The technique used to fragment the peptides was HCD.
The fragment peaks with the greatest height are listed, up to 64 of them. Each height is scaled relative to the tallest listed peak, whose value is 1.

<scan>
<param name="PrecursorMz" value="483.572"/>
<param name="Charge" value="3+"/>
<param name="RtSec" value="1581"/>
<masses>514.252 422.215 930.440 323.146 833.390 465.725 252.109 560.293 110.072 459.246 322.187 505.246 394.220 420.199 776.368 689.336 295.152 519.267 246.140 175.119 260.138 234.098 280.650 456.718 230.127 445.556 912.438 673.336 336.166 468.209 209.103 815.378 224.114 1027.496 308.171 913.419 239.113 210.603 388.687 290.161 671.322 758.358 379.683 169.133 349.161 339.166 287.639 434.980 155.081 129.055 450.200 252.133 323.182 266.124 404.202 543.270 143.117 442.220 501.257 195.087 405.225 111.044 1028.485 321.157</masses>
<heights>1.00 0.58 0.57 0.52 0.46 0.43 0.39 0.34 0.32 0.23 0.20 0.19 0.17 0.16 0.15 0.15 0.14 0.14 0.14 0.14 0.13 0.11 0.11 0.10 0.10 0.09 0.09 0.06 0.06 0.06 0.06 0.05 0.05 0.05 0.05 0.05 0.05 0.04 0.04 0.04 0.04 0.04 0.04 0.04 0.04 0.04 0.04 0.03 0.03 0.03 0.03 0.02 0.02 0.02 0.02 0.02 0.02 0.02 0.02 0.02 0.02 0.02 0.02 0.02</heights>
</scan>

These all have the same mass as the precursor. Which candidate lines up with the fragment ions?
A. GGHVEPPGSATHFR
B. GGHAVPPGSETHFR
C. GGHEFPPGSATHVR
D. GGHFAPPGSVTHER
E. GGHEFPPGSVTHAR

Answer B: GGHAVPPGSETHFR.

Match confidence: high
Ions assigned:
175.119  y1
322.187  y2
459.246  y3
230.127  y3^2
560.293  y4
280.650  y4^2
689.336  y5
776.368  y6
388.687  y6^2
833.390  y7
930.440  y8
465.725  y8^2
1027.496  y9
514.252  y9^2
445.556  y12^3
252.109  b3
323.146  b4
422.215  b5
519.267  b6
260.138  b6^2
673.336  b8
442.220  y3-NH3
543.270  y4-NH3
671.322  y5-H2O
336.166  y5-H2O^2
758.358  y6-H2O
379.683  y6-H2O^2
815.378  y7-H2O
912.438  y8-H2O
913.419  y8-NH3
456.718  y8-H2O^2
505.246  y9-H2O^2
234.098  b3-H2O
404.202  b5-H2O
501.257  b6-H2O
224.114  a3
295.152  a4
394.220  a5
155.081  internal-PG
195.087  internal-GH
209.103  internal-HA
239.113  internal-TH
252.133  internal-PPG
266.124  internal-GHA
308.171  internal-HAV
339.166  internal-PPGS
405.225  internal-HAVP
468.209  internal-PPGSE
110.072  immonium H